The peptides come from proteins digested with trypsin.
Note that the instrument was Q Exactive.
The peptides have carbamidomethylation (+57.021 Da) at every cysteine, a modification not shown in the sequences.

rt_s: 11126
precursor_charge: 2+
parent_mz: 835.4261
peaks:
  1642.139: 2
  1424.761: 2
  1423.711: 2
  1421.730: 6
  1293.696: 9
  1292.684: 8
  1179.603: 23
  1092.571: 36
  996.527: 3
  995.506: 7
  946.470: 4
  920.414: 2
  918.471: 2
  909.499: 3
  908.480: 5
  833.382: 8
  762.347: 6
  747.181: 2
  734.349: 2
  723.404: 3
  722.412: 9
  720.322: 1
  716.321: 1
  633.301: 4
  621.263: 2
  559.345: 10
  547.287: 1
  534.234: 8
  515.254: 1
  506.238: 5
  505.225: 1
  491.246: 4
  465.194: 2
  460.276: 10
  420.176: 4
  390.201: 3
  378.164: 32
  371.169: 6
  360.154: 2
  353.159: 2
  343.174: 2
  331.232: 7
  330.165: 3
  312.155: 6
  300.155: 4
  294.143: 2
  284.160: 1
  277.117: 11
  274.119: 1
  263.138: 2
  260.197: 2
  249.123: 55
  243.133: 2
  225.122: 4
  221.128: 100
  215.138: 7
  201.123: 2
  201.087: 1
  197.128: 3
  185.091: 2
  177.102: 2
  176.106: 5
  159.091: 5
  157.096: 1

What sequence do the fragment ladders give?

A neutral mass of 1668.838 Da follows from the precursor at m/z 835.4261 with charge 2+.

y ladder from the C-terminus, baseline water + proton = 19.018:
y2 260.197: +241.179 = possibly K + L/I (order not shown)
y3 331.232: +71.035 = A
y4 460.276: +129.044 = E
y5 559.345: +99.069 = V
y6 722.412: +163.067 = Y
y7 908.480: +186.068 = W
y8 995.506: +87.026 = S
y9 1092.571: +97.065 = P
y10 1179.603: +87.032 = S
y11 1292.684: +113.081 = L/I
y12 1421.730: +129.046 = E
Interval from the last y ion to the full peptide (MH+): 248.11 = possibly F + T (order not shown)

b fragments, read from the N-terminus, starting with one proton (1.007):
b2 249.123: +248.116 = possibly F + T (order not shown)
b3 378.164: +129.041 = E
b4 491.246: +113.082 = L/I

So far the sequence reads <248.116>ELSPSWYVEA<241.179>, with masses in place of the unread parts. L = Leu or Ile.

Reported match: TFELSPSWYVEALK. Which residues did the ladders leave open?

248.116 = TF (calculated 248.116)
241.179 = LK (calculated 241.179)
The whole peptide comes to 1668.840 Da, against 1668.838 measured.

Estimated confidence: secure
Peak labels:
* 157.096 = int(SP-CO)
* 159.091 = imm. W
* 185.091 = int(SP)
* 201.087 = int(EA)
* 201.123 = int(LS)
* 215.138 = int(EL-CO)
* 221.128 = a2
* 225.122 = int(EL-H2O)
* 243.133 = int(EL)
* 249.123 = b2
* 260.197 = y2
* 263.138 = int(YV)
* 274.119 = int(SW)
* 277.117 = int(FE)
* 300.155 = int(VEA)
* 312.155 = int(ELS-H2O)
* 330.165 = int(ELS)
* 331.232 = y3
* 353.159 = int(PSW-H2O)
* 360.154 = b3-H2O
* 371.169 = int(PSW)
* 378.164 = b3
* 390.201 = int(FEL)
* 460.276 = y4
* 491.246 = b4
* 534.234 = int(PSWY)
* 559.345 = y5
* 633.301 = int(PSWYV)
* 722.412 = y6
* 762.347 = int(PSWYVE)
* 908.480 = y7
* 995.506 = y8
* 1092.571 = y9
* 1179.603 = y10
* 1292.684 = y11
* 1293.696 = y11 M+1
* 1421.730 = y12